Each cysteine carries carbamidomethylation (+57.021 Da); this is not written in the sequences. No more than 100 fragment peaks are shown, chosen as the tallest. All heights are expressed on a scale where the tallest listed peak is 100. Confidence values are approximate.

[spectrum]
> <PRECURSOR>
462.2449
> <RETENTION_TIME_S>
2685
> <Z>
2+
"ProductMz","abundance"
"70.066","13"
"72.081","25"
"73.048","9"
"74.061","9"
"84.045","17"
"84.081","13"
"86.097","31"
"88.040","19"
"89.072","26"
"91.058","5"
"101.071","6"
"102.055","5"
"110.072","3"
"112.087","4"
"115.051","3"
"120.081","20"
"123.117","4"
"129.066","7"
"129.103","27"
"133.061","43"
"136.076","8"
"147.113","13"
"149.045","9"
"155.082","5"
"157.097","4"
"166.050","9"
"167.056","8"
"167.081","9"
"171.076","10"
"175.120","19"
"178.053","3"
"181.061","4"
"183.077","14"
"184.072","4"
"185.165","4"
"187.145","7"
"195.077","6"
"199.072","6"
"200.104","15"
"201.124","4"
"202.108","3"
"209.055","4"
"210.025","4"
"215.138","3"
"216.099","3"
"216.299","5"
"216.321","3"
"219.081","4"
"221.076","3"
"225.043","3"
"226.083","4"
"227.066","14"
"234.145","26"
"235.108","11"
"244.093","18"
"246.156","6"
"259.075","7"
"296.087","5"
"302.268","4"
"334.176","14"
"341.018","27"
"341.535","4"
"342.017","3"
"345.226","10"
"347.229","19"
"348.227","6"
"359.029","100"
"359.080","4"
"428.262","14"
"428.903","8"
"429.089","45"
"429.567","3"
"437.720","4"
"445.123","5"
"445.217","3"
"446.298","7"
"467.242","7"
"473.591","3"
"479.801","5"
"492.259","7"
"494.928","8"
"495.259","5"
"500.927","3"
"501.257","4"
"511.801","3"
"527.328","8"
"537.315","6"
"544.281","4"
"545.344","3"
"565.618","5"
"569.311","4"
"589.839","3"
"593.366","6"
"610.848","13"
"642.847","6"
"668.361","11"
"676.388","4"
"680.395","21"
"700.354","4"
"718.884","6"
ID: DQSFVLSK - near certain
Modified residues: none | Molecular formula: C41H66N10O14 | Calculated mass: 922.4760 Da | Backbone bonds with an ion: 6 of 7 | Taxon: Ectocarpus siliculosus | Observed mass: 922.475 Da | Stretches of unproven order: D1-Q2
Peak labels:
72.081 imm V
84.045 imm Q-17
84.081 imm K-17
86.097 imm L/I
88.040 a1
101.071 imm Q
120.081 imm F
129.103 y1-18
147.113 y1
215.138 y4-17^2
216.099 a2
226.083 b2-18
227.066 b2-17
234.145 y2
244.093 b2
334.176 internal-SFV
347.229 y3
446.298 y4
593.366 y5
680.395 y6

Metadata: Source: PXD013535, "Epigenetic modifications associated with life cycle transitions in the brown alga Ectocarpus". The sample analysed here came from Ectocarpus siliculosus. Recorded for this sample: strain: Ec32; material: histones from isolated nuclei; extract: acid-extracted histones, SDS-PAGE gel band, protease digest. The peptides come from proteins digested with trypsin. Acquisition details: instrument Q Exactive HF-X, fragmentation HCD.